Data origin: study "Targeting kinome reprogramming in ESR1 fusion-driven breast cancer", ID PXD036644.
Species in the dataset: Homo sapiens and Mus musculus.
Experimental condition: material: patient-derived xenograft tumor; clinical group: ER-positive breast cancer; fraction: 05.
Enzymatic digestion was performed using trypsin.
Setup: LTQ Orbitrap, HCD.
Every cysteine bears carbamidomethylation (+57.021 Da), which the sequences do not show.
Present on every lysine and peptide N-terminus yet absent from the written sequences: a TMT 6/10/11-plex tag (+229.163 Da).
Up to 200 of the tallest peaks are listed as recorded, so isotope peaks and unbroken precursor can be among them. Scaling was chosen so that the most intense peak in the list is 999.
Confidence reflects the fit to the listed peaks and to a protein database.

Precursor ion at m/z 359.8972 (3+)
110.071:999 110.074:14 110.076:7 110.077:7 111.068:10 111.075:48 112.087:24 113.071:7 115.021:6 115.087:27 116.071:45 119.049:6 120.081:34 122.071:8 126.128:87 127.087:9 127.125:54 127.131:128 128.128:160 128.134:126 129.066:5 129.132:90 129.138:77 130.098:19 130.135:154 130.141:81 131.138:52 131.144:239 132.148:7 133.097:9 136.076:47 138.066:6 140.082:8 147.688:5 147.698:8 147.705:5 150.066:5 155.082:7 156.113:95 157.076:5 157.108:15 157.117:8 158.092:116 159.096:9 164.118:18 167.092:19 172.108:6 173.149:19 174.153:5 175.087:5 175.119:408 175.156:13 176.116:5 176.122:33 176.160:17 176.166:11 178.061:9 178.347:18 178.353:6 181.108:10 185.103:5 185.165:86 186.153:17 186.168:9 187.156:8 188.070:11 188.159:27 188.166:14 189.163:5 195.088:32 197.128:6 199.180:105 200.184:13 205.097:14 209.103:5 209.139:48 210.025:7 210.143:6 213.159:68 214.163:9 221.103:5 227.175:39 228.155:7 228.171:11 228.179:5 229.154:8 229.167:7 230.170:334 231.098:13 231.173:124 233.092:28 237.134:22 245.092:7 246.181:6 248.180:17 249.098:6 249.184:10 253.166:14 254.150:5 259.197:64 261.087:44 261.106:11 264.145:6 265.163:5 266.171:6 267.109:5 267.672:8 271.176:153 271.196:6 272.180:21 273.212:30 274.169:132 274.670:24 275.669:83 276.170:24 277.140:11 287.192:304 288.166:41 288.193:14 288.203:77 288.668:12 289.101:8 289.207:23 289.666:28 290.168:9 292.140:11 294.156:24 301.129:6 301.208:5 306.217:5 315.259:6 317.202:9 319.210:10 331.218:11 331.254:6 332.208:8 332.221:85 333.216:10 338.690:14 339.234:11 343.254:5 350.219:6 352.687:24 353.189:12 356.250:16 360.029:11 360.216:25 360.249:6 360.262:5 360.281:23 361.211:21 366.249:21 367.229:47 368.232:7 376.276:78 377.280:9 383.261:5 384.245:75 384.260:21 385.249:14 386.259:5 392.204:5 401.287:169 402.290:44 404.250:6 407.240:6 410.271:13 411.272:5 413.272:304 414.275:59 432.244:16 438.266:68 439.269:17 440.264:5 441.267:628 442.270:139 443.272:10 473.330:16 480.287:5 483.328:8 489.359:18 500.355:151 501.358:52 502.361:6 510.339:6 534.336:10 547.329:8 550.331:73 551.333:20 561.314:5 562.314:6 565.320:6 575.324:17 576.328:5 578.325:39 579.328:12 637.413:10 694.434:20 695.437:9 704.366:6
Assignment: GPGHVLLR
P(correct): 0.90
Modified residues: only the fixed ones; Intensity explained: 76%; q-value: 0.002; Species: Homo sapiens
Fragment assignments:
mz,ion
110.071,H immonium
441.267,b3
175.119,y1
230.170,cleaved tag
287.192,b1
413.272,a3
131.144,tag reporter
401.287,y3
128.128,tag reporter
130.135,tag reporter
271.176,y2-NH3
500.355,y4
442.270,b3 13C
127.131,tag reporter
128.134,tag reporter
231.173,cleaved tag 13C
158.092,y1-NH3
199.180,int LL-CO
129.132,tag reporter
126.128,tag reporter
185.165,int VL-CO
130.141,tag reporter
129.138,tag reporter
288.203,y2
384.245,b2
550.331,a4
213.159,int VL
259.197,a1
414.275,a3 13C
127.125,tag reporter
501.358,y4 13C
131.138,tag reporter
209.139,int HV-CO
402.290,y3 13C
578.325,b4
227.175,int LL
176.122,y1 13C
195.088,int GH
289.666,b4++
294.156,int GHV
112.087,R-NH3 immonium
289.207,y2 13C
237.134,int HV
272.180,y2-NH3 13C
384.260,y3-NH3
551.333,a4 13C
694.434,y6
167.092,int GH-CO
356.250,a2
157.108,y1-H2O
385.249,b2 13C
288.193,b1 13C
200.184,int LL-CO 13C
579.328,b4 13C
292.140,int PGH
443.272,b3 13C2
637.413,y5
319.210,y5++
214.163,int VL 13C
695.437,y6 13C
159.096,y1-NH3 13C
127.087,int PG-CO
290.168,b4++ 13C
186.168,int VL-CO 13C
483.328,y4-NH3
132.148,tag reporter 13C
155.082,int PG
502.361,y4 13C2
407.240,int GHVL
350.219,int HVL
210.143,int HV-CO 13C
228.179,int LL 13C